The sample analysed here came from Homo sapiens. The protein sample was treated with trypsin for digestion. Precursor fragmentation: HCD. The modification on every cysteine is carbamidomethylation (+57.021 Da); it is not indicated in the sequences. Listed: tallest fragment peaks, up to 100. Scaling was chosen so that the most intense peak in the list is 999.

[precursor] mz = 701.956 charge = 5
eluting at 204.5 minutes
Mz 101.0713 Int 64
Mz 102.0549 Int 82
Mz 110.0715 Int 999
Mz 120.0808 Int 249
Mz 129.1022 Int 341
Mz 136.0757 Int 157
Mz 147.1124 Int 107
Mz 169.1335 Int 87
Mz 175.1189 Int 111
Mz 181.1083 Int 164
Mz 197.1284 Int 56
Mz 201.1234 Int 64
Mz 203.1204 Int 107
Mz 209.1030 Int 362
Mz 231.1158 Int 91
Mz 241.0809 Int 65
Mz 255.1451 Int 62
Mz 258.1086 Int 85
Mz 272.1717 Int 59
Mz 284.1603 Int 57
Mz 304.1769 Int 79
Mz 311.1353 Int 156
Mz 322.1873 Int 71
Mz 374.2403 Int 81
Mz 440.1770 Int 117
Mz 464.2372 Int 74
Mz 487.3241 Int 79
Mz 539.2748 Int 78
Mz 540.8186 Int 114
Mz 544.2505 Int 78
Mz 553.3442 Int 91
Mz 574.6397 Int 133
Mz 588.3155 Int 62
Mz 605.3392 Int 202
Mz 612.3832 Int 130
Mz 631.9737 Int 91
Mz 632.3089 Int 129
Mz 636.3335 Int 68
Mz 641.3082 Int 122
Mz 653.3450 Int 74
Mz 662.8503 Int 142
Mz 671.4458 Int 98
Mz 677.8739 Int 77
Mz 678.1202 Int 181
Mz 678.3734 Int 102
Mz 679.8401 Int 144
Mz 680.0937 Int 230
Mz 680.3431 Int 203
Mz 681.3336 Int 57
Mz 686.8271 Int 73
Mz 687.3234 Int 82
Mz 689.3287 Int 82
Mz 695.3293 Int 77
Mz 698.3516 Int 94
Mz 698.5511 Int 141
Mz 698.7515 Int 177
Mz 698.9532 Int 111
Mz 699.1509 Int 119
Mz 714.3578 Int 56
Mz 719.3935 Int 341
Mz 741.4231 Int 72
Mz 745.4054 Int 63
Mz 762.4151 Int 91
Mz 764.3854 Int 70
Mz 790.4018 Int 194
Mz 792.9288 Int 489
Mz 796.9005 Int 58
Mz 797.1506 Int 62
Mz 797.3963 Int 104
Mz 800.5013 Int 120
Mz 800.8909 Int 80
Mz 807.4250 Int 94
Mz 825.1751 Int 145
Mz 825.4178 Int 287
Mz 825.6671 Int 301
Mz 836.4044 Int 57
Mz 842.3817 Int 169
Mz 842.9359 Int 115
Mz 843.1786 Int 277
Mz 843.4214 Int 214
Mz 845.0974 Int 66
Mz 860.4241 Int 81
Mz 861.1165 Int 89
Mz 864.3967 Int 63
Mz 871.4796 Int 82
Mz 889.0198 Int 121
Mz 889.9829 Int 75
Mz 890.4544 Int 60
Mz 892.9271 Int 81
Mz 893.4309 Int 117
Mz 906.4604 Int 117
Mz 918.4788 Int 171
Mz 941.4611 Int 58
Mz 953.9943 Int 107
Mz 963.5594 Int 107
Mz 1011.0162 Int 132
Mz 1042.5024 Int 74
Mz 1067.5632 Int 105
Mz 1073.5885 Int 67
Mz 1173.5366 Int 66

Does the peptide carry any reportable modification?
No, none to report.

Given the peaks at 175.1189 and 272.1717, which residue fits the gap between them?
The separation is 97.0528, consistent with proline (P) at residue mass 97.0528.

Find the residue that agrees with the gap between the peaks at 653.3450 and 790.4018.
The step is 137.0568; histidine (H) has residue mass 137.0589 and matches it.

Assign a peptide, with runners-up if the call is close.
HALMSLHHCWVLNAGGHFIDENGSRLPAIPR
Estimated confidence: confident

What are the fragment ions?
175.12 y1
272.17 y2
553.34 y5
540.82 y10(2+)
605.34 y11(2+)
662.85 y12(2+)
719.39 y13(2+)
792.93 y14(2+)
574.64 y15(3+)
918.48 y17(2+)
953.99 y18(2+)
636.33 y18(3+)
1011.02 y19(2+)
1067.56 y20(2+)
209.10 b2
322.19 b3
653.35 b6
790.40 b7
464.24 b8(2+)
544.25 b9(2+)
686.83 b11(2+)
892.93 b16(2+)
641.31 b17(3+)
255.15 y2-NH3
304.18 b3-H2O
181.11 a2
698.35 precursor-H2O(5+)
698.55 precursor-NH3(5+)
201.12 int SL
102.05 imm. E
110.07 imm. H
120.08 imm. F
687.32 b11(2+) iso1
698.75 precursor-NH3(5+) iso1
698.95 precursor-NH3(5+) iso2
699.15 precursor-NH3(5+) iso3
893.43 b16(2+) iso1

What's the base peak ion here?
The identity of the m/z 110.0715 peak is imm. H: the immonium ion of histidine.

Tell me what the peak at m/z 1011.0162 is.
m/z 1011.0162 = y19(2+); the last 19 residues (NAGGHFIDENGSRLPAIPR), charge 2+.

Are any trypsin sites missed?
The chain stayed uncut after R25, which makes 1.